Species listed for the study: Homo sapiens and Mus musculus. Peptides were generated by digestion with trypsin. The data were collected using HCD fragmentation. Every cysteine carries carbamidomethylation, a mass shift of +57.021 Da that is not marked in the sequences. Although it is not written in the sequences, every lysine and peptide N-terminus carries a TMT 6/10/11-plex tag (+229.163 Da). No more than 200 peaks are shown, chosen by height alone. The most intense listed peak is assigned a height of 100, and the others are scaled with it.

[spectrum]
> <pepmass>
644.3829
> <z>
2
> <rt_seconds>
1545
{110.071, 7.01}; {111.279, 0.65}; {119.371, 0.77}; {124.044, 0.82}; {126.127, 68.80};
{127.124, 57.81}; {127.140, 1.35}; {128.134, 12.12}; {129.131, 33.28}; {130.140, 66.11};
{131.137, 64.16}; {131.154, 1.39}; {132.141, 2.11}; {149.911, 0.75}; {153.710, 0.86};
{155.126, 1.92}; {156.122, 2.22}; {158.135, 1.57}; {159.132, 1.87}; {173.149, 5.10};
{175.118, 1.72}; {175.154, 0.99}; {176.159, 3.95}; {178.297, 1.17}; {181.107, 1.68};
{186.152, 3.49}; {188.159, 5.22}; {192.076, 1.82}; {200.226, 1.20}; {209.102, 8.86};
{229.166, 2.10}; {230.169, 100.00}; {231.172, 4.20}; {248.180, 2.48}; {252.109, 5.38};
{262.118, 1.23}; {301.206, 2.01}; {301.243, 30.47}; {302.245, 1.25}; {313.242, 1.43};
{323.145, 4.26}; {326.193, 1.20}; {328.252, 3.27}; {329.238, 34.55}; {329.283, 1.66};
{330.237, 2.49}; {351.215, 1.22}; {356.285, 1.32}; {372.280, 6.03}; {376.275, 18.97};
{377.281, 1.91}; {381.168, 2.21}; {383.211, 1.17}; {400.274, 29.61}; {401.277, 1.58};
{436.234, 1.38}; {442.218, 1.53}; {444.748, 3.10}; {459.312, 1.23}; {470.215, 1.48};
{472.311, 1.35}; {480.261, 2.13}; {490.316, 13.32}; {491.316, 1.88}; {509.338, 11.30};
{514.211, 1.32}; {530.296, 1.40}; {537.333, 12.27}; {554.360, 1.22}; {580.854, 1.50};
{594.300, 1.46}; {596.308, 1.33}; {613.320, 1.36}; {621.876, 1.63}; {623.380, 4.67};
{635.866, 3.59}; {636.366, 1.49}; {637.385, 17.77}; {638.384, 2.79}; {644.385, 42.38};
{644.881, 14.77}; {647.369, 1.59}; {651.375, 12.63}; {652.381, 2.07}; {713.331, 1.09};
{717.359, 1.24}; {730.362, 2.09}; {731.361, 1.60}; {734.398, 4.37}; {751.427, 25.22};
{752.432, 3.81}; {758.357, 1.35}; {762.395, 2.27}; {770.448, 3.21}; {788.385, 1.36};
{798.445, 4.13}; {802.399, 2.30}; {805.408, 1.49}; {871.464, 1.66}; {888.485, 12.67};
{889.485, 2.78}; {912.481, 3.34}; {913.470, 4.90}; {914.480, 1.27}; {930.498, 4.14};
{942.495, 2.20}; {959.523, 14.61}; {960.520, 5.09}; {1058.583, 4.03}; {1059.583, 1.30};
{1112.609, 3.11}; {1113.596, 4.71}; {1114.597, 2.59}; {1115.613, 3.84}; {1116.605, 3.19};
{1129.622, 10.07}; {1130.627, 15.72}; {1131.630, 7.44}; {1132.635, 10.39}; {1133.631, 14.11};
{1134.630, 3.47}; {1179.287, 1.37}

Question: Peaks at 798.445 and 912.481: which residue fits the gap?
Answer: They sit 114.036 apart, and that matches asparagine (N) (residue mass 114.043).

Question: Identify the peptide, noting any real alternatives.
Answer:
1. VAHNFNK | high

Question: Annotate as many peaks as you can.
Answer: 110.071 Imm-H, 126.127 tag reporter, 127.124 tag reporter, 127.140 tag reporter, 128.134 tag reporter, 129.131 tag reporter, 130.140 tag reporter, 131.137 tag reporter, 132.141 tag reporter 13C, 181.107 int AH-CO, 209.102 int AH, 230.169 cleaved tag, 231.172 cleaved tag 13C, 252.109 int HN, 262.118 int NF, 301.243 a1, 302.245 a1 13C, 323.145 int AHN, 326.193 b4²⁺, 329.238 b1, 372.280 a2, 376.275 y1, 377.281 y1 13C, 400.274 b2, 401.277 b2 13C, 436.234 y5-NH3²⁺, 444.748 y5²⁺, 470.215 int AHNF, 480.261 y6²⁺, 490.316 y2, 491.316 y2 13C, 509.338 a3, 537.333 b3, 623.380 a4, 635.866 precursor-NH3²⁺, 636.366 precursor-NH3²⁺ 13C, 637.385 y3, 638.384 y3 13C, 644.385 precursor²⁺, 644.881 precursor²⁺ 13C, 651.375 b4, 652.381 b4 13C, 734.398 y4-NH3, 751.427 y4, 752.432 y4 13C, 770.448 a5, 798.445 b5, 871.464 y5-NH3, 888.485 y5, 889.485 y5 13C, 912.481 b6, 942.495 y6-NH3, 959.523 y6, 960.520 y6 13C

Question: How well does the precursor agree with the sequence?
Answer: Taking 644.3823 as the calculated m/z, the error equals +0.9 ppm.

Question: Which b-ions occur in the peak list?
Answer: b1, b2, b3, b4, b5 and b6.